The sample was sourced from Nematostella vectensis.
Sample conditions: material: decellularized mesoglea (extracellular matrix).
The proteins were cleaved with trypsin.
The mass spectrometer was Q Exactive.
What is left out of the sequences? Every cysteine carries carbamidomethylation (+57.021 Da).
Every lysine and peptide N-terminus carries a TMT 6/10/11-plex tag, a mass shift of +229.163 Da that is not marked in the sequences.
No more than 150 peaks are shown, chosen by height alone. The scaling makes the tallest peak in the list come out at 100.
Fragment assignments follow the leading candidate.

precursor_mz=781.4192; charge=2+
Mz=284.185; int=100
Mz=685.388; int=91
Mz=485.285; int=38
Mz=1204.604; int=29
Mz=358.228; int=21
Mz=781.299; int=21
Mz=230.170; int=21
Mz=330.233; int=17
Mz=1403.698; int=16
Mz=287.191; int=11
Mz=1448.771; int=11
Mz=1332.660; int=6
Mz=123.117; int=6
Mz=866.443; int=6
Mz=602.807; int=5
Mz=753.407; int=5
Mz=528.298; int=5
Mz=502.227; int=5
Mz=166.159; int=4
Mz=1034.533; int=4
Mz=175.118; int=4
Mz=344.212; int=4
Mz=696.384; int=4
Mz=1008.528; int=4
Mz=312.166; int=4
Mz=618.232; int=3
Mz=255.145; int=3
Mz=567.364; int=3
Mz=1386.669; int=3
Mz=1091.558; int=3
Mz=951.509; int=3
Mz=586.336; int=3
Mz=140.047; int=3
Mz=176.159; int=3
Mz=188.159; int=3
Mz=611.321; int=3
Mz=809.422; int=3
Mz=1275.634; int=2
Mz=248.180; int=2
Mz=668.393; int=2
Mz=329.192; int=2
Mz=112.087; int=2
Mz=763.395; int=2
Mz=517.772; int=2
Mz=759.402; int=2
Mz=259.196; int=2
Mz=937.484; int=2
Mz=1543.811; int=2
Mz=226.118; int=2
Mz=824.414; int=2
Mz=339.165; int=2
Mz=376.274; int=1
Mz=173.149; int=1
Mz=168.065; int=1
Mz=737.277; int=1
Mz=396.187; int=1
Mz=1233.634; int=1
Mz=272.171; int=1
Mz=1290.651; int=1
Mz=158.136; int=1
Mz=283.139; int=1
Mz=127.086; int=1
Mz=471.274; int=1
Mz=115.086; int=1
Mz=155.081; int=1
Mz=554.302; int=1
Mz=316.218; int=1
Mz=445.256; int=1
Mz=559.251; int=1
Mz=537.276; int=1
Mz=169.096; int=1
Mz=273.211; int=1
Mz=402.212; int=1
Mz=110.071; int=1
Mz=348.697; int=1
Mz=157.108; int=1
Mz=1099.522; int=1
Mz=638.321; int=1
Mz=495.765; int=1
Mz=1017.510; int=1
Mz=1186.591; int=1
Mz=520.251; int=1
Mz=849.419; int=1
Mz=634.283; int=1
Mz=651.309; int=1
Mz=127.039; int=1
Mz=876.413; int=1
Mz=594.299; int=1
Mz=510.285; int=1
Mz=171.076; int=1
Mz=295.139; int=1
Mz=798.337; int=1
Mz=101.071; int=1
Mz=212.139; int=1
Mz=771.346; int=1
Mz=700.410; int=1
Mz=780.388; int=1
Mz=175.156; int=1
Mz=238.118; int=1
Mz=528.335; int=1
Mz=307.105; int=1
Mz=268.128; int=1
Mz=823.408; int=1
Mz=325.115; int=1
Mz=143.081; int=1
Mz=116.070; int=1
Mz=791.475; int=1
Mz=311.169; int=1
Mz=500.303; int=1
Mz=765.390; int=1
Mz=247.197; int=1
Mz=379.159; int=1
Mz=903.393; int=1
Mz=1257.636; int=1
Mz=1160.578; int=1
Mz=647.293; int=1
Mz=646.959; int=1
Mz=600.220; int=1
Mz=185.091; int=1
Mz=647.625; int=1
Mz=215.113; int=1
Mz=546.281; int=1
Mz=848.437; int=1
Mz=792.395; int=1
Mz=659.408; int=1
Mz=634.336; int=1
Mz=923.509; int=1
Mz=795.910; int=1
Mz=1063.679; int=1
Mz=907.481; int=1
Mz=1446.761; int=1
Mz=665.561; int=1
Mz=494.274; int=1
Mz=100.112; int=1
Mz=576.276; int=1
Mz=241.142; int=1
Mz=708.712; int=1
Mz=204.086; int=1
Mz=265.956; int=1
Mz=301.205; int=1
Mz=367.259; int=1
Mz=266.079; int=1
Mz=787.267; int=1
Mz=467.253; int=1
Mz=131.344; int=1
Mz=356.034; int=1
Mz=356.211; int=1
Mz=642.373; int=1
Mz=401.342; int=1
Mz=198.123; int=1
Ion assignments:
175.118 y1 +R
272.171 y2 +P
329.192 y3 +G
554.302 y5 +PQ
611.321 y6 +G
809.422 y8 +PT
866.443 y9 +G
937.484 y10 +A
1034.533 y11 +P
517.772 y11++
1091.558 y12 +G
546.281 y12++
1204.604 y13 +P(ox)
602.807 y13++
1275.634 y14 +A
638.321 y14++
287.191 b1 +G
358.228 b2 +A
471.274 b3 +P(ox)
528.298 b4 +G
696.384 b6 +PA
753.407 b7 +G
951.509 b9 +PT
1008.528 b10 +G
1233.634 b12 +PQ
1290.651 b13 +G
157.108 y1-H2O
255.145 y2-NH3
312.166 y3-NH3
537.276 y5-NH3
594.299 y6-NH3
792.395 y8-NH3
848.437 y9-H2O
849.419 y9-NH3
1017.510 y11-NH3
1186.591 y13-H2O
1257.636 y14-H2O
510.285 b4-H2O
259.196 a1
330.233 a2
500.303 a4
668.393 a6
923.509 a9
226.118 internal-GPA
268.128 internal-P(ox)GP
283.139 internal-GPQ
339.165 internal-AP(ox)GP
396.187 internal-P(ox)GPAG
101.071 Imm-Q
112.087 Imm-R-NH3
230.170 whole tag
Top hit: GAP(ox)GPAGPTGPQGPR
Confidence: 90%
Alternatives: none found
Mods: oxidation on P3 | Calculated mass: 1560.8211 Da | Precursor error: +1.7 ppm | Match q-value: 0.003 | Source protein: Uncharacterized protein (NEMVEDRAFT_v1g205488, A7S1U6) | Position in protein: 376-390 | Organism: Nematostella vectensis | Precursor neutral mass: 1560.824 Da | Order taken from the database: P8-T9, P11-Q12